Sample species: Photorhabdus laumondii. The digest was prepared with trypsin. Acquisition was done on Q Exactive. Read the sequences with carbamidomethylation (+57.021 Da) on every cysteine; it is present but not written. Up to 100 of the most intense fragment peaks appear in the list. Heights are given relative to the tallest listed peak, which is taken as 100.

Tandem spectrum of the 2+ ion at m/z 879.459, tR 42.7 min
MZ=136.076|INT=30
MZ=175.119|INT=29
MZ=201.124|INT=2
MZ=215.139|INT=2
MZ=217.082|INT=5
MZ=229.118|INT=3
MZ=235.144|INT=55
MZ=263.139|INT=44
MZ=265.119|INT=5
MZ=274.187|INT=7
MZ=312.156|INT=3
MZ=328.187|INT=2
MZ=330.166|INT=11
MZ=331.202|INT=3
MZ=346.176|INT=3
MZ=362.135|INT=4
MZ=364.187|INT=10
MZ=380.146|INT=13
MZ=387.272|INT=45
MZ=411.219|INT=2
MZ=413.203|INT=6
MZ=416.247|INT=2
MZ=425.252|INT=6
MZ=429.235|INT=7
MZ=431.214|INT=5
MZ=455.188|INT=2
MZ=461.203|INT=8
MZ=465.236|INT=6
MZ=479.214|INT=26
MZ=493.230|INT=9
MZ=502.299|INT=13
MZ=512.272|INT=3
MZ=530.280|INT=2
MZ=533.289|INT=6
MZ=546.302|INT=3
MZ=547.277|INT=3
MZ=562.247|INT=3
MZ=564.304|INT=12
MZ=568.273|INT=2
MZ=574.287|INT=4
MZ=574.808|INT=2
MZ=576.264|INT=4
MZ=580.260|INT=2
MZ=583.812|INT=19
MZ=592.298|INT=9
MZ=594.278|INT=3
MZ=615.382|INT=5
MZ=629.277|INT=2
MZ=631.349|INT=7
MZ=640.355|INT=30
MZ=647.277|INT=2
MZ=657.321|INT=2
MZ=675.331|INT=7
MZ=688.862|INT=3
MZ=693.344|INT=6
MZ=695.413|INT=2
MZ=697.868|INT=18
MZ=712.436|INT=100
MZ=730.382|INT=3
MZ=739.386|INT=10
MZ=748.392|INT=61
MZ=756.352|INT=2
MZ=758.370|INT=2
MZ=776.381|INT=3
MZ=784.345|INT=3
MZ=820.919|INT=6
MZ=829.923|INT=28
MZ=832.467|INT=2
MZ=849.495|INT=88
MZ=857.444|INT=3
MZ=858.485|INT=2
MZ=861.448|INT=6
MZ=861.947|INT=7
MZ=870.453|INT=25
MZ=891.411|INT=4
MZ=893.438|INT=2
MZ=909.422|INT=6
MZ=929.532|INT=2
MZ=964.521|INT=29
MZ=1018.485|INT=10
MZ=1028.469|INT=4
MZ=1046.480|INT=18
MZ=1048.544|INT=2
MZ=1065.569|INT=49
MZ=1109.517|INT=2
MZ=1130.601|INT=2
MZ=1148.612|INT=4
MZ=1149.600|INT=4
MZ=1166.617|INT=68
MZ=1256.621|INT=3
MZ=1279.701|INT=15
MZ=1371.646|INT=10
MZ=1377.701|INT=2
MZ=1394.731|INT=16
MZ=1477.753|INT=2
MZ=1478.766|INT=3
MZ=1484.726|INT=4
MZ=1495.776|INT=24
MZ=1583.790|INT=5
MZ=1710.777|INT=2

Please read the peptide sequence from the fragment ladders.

The precursor has m/z 879.459 and charge 2+, which gives a neutral mass of 1756.903 Da.

From the C-terminus, the y series, with water plus one proton (19.018) as its origin:
y1 175.119: +156.101 = R
y2 274.187: +99.068 = V
y3 387.272: +113.085 = L/I
y4 502.299: +115.027 = D
y5 615.382: +113.083 = L/I
y6 712.436: +97.054 = P
y7 849.495: +137.059 = H
y8 964.521: +115.026 = D
y9 1065.569: +101.048 = T
y10 1166.617: +101.048 = T
y11 1279.701: +113.084 = L/I
y12 1394.731: +115.030 = D
y13 1495.776: +101.045 = T
Mass difference, last y ion to MH+: 262.13 = a mass that would fit V + Y

b series, reading in from the N-terminus, initial value a proton (1.007):
b2 263.139: +262.132 = a mass that would fit V + Y
b3 364.187: +101.048 = T
b4 479.214: +115.027 = D
b5 592.298: +113.084 = L/I
b6 693.344: +101.046 = T
b8 909.422: +216.078 = a mass that would fit D + T, or E + S
b9 1046.480: +137.058 = H
b11 1256.621: +210.141 = a mass that would fit L/I + P
b12 1371.646: +115.025 = D
b13 1484.726: +113.080 = L/I
b14 1583.790: +99.064 = V
From the last b ion to the whole peptide (MH+ - H2O): 156.11 = R

Reading, N- to C-terminus: (262.132 Da)TDLTTDHPLDLVR (unresolved stretches are given as masses). I and L are not distinguished.

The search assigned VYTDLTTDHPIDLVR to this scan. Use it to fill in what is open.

VY accounts for the 262.132 gap (calc. 262.132).
Its calculated mass is 1756.900 Da, and the precursor gives 1756.903.

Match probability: 0.99
Fragment matches: y1 (175.12), y2 (274.19), y3 (387.27), y4 (502.30), y5 (615.38), y6 (712.44), y7 (849.50), y7++ (425.25), y8 (964.52), y9 (1065.57), y9++ (533.29), y10 (1166.62), y10++ (583.81), y11 (1279.70), y11++ (640.36), y12 (1394.73), y12++ (697.87), y13 (1495.78), y13++ (748.39), y14++ (829.92), b2 (263.14), b3 (364.19), b4 (479.21), b5 (592.30), b6 (693.34), b8 (909.42), b9 (1046.48), b11 (1256.62), b12 (1371.65), b13 (1484.73), b14 (1583.79), y6-NH3 (695.41), y7-NH3 (832.47), y7-H2O++ (416.25), y9-NH3 (1048.54), y10-H2O (1148.61), y10-NH3 (1149.60), y10-H2O++ (574.81), y11-H2O++ (631.35), y12-NH3 (1377.70), y12-H2O++ (688.86), y13-H2O (1477.75), y13-H2O++ (739.39), y14-H2O++ (820.92), b3-H2O (346.18), b4-H2O (461.20), b5-H2O (574.29), b6-H2O (675.33), b7-H2O (776.38), b8-H2O (891.41), b9-H2O (1028.47), a2 (235.14), a5 (564.30), a9 (1018.49), p-H2O++ (870.45), internal-DL-CO (201.12), internal-LT (215.14), internal-TD (217.08), internal-DL (229.12), internal-YT (265.12), internal-TDL-H2O (312.16), internal-DLV (328.19), internal-TDL (330.17), internal-YTD-H2O (362.14), internal-YTD (380.15), internal-TDLT (431.21), internal-TTDH (455.19), internal-YTDL (493.23), immonium Y (136.08), y13-H2O iso1 (1478.77)